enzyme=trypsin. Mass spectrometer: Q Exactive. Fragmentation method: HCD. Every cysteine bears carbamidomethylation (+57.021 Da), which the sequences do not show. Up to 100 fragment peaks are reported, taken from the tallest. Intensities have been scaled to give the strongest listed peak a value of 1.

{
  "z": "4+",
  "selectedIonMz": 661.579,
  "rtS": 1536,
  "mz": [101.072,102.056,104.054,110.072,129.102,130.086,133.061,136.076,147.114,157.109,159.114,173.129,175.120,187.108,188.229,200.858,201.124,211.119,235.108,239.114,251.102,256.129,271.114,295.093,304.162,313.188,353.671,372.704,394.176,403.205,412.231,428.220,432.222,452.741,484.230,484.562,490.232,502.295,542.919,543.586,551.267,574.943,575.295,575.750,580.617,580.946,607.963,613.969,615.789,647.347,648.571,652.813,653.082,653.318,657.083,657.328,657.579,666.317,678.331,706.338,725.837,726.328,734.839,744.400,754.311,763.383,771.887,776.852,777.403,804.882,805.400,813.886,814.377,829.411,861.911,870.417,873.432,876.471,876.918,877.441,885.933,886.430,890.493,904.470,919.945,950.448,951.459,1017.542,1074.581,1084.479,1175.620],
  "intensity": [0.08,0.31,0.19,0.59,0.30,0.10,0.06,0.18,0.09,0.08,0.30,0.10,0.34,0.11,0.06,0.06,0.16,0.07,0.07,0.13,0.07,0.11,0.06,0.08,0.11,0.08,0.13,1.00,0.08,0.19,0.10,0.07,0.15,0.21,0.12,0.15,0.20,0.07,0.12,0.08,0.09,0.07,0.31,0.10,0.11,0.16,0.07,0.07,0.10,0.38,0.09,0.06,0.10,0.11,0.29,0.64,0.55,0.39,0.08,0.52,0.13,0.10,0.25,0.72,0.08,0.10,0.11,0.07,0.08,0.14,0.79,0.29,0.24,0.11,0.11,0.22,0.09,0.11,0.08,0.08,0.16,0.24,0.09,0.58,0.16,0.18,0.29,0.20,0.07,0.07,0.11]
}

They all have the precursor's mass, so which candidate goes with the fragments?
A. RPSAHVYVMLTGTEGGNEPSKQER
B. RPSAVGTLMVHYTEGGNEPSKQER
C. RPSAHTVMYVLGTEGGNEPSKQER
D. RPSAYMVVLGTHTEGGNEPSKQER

The answer is RPSAYMVVLGTHTEGGNEPSKQER, option D. Matched b and y ions per candidate: 14 for A, 14 for B, 14 for C and 31 for D.

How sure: almost certain
Ions assigned: 175.120 is y1, 304.162 is y2, 432.222 is y3, 647.347 is y5, 744.400 is y6, 372.704 is y6^2, 873.432 is y7, 551.267 is y10^2, 615.789 is y11^2, 666.317 is y12^2, 734.839 is y13^2, 490.232 is y13^3, 813.886 is y15^2, 542.919 is y15^3, 870.417 is y16^2, 580.617 is y16^3, 919.945 is y17^2, 412.231 is b4, 575.295 is b5, 706.338 is b6, 353.671 is b6^2, 805.400 is b7, 403.205 is b7^2, 904.470 is b8, 452.741 is b8^2, 1017.542 is b9, 1074.581 is b10, 1175.620 is b11, 771.887 is b14^2, 885.933 is b17^2, 950.448 is b18^2, 157.109 is y1-18, 428.220 is y7-18^2, 725.837 is y13-18^2, 726.328 is y13-17^2, 776.852 is y14-17^2, 804.882 is y15-18^2, 861.911 is y16-17^2, 763.383 is b14-17^2, 876.918 is b17-18^2, 777.403 is a7, 876.471 is a8, 657.083 is parent-18^4, 657.328 is parent-17^4, 211.119 is internal TH-28, 235.108 is internal AY, 239.114 is internal TH, 256.129 is internal PSA, 313.188 is internal PSK, 101.072 is imm(Q), 102.056 is imm(E), 104.054 is imm(M), 110.072 is imm(H), 136.076 is imm(Y), 580.946 is y16^3 M+1, 657.579 is parent-17^4 M+1, 886.430 is b17^2 M+1